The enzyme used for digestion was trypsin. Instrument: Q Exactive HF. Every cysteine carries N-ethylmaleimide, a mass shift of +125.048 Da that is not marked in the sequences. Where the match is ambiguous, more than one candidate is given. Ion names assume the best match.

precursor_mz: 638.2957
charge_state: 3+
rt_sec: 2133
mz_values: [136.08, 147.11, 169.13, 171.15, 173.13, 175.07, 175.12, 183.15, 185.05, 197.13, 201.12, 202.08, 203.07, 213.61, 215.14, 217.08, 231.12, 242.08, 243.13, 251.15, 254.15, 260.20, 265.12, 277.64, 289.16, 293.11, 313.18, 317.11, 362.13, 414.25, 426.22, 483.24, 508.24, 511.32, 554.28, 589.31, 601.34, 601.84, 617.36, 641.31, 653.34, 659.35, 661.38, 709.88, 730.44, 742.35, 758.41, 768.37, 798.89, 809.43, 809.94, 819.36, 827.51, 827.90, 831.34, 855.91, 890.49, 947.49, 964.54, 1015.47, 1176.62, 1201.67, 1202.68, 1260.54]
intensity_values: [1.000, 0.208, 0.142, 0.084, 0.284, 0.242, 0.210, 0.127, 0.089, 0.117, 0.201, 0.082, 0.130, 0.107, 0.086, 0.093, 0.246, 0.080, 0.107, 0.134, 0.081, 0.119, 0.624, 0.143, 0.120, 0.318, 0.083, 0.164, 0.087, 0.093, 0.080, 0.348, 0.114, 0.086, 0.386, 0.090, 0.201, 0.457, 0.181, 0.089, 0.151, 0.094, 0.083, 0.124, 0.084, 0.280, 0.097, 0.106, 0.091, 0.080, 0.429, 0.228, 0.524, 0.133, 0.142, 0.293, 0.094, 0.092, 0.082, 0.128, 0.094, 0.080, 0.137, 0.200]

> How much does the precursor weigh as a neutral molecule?
1911.865 Da, from (m/z − 1.00728) × 3.

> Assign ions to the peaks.
y1+ +R 175.12
y3+ +GG 289.16
y4+ +H 426.22
y4++ 213.61
y5+ +G 483.24
y6+ +A 554.28
y6++ 277.64
y7+ +V 653.34
y8+ +D 768.37
y12++ 641.31
y14++ +SD 742.35
y15++ +I 798.89
y17++ +GG 855.91
b2+ +DS 203.07
b4+ +GG 317.11
b12+ 1260.54
b2-H2O+ 185.05
b3-H2O+ 242.08
a2+ 175.07

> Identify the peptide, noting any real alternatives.
DSGGISDRDLEDVAGHGGR (prob. 99%)

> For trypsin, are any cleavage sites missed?
Number missed: 1, directly after R8.

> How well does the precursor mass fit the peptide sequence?
The calculated m/z is 638.2963, so the error is -1.0 ppm.

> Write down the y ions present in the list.
y1, y3, y4, y5, y6, y7, y8, y12, y14, y15 and y17.